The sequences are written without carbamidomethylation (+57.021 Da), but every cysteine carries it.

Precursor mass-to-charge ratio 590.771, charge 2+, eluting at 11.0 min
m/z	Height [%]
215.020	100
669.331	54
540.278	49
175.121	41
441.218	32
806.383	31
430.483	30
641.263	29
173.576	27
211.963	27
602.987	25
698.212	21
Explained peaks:
ion	m/z
y1	175.121
y3	441.218
b6	641.263
y5	669.331
y6	806.383
Ranking:
1. TGDTHEVHER [99%]
Modifications: none; Chemical formula: C47H73N17O19; Explained intensity: 40%; Bonds covered: 5 of 9; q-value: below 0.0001; Neutral mass: 1179.527 Da

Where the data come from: Sample: Mycobacterium tuberculosis. Sample conditions: material: cells; medium: Middlebrook 7H9 with OADC; extract: whole-cell lysate, in-gel trypsin digest. The peptides come from proteins digested with trypsin. MS used: Q Exactive.